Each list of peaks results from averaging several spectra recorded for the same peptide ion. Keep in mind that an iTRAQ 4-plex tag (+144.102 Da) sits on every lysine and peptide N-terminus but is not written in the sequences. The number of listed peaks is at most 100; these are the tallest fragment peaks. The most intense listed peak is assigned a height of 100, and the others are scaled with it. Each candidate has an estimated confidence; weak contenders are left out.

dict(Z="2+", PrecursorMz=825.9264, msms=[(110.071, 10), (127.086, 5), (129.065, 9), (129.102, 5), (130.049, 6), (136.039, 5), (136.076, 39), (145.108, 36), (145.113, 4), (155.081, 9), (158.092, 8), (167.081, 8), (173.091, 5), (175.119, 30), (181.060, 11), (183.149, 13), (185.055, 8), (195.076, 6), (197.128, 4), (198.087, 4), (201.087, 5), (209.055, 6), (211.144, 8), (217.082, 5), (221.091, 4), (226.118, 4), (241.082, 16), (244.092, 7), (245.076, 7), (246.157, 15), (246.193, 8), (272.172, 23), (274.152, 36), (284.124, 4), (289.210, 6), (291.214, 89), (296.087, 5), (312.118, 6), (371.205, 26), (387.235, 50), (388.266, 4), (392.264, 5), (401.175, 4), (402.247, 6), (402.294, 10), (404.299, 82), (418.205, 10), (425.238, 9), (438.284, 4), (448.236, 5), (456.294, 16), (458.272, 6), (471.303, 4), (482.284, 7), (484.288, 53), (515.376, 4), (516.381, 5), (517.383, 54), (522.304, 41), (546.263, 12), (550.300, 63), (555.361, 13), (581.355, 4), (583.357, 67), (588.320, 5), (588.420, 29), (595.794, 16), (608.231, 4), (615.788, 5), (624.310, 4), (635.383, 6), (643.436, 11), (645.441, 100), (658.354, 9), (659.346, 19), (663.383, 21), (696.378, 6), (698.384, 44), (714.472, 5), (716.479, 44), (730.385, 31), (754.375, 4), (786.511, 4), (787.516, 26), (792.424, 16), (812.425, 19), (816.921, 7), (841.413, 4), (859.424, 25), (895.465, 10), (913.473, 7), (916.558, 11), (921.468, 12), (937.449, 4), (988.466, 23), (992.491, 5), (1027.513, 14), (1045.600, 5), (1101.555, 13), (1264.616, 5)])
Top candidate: ELYLEEALQNER
Match confidence: 99%
Modified residues: only the fixed ones
Molecular formula: C69[13C]3H115N18[15N]O25
Theoretical neutral mass: 1649.8383 Da
Explained intensity: 32%
Bonds covered: 10 of 11
Order taken from the database: N10-E11
Interpreted peaks: 136.076: Y immonium, 145.108: intact tag, 158.092: y1-NH3, 175.119: y1, 246.157: a1, 274.152: b1, 387.235: b2, 401.175: y3-NH3, 418.205: y3, 522.304: a3, 546.263: y4, 550.300: b3, 635.383: a4, 659.346: y5, 663.383: b4, 730.385: y6, 792.424: b5, 816.921: prec-H2O++, 841.413: y7-H2O, 859.424: y7, 921.468: b6, 988.466: y8, 1101.555: y9, 1264.616: y10

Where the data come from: Source species: Plasmodium falciparum. Fragmentation | HCD.